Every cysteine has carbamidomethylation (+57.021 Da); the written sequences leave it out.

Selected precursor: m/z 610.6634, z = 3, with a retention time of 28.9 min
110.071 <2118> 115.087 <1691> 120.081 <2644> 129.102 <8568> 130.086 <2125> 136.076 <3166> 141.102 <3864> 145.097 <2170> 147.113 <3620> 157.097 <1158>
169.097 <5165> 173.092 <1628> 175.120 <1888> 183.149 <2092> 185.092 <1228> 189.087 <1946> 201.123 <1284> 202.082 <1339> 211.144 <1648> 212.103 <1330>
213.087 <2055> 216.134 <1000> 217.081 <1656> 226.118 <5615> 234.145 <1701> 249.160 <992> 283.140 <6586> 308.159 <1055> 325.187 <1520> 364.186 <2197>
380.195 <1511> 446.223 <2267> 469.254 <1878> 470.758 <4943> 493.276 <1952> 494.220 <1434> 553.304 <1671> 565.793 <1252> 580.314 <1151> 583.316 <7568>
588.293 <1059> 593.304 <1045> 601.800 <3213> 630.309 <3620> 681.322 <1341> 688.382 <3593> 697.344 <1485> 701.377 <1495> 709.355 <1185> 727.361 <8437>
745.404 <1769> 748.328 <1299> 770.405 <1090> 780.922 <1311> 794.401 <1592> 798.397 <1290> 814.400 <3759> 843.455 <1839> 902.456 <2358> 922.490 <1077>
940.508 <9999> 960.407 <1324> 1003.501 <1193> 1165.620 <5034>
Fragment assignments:
940.51  y_9
129.10  y_1-H2O
583.32  y_11++
283.14  internal-PAN
1165.62  y_11
470.76  y_9++
147.11  y_1
688.38  y_13++
145.10  a_2
130.09  y_1-NH3
493.28  internal-PANPL
843.46  y_8
745.40  y_14++
553.30  y_16+++
173.09  b_2
325.19  internal-NPL
380.20  internal-PANP
780.92  y_15++
922.49  y_9-H2O
Putative peptide: ATPANPLPQPPKDGDAIK
Match confidence: good
PTMs: none
Chemical formula: C81H132N22O26
Intensity explained: 42%
Bonds covered: 8 of 17
Neutral mass: 1828.968 Da
Likely also present: SKSDLAVSNISPPSPDSK [z=3] - b_2 216.13, y_2 234.15, y_4 446.22, y_6 630.31, y_7 727.36, b_9 902.46

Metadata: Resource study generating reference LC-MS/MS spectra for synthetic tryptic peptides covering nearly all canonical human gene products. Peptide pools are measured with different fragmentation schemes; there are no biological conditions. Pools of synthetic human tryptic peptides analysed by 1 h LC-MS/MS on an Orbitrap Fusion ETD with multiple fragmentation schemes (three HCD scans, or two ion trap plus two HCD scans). Conditions of this sample: run type: standard. Fragmentation mode: HCD. These are synthetic peptides, not a digest.